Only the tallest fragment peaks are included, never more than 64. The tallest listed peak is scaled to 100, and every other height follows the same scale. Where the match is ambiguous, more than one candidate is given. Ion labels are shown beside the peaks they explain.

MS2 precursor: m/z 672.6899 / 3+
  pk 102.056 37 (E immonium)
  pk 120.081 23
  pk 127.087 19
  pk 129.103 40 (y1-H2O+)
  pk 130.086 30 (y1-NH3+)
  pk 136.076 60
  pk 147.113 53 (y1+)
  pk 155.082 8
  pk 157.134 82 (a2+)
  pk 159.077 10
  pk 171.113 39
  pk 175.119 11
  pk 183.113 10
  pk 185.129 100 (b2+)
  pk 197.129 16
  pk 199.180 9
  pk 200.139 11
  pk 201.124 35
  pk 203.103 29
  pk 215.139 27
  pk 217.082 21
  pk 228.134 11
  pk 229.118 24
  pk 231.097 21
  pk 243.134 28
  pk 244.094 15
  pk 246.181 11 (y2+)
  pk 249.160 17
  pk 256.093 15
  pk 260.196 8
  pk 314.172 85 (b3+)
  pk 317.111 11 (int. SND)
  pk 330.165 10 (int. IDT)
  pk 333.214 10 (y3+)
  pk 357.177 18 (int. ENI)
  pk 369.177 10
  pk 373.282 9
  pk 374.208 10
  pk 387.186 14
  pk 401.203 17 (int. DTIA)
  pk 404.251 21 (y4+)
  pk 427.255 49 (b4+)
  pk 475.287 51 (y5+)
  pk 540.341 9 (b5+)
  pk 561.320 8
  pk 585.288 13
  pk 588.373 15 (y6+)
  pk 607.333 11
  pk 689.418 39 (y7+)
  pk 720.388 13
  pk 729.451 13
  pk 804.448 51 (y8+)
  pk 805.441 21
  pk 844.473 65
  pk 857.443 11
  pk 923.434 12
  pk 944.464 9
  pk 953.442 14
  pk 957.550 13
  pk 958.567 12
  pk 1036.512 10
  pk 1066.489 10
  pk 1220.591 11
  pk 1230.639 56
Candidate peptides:
* ALEIISNDENIDTIAASVK | 99%
Formula: C86H146N22O33; From protein: Histidine ammonia-lyase (hutH, S6A4L1); Protein positions: 489-507; Precursor neutral mass: 2015.048 Da; Residues whose order the peaks leave open: A1-L2, S6-I11

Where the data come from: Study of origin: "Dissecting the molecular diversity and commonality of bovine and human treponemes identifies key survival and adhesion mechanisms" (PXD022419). The proteins underwent trypsin digestion. The instrument was Q Exactive.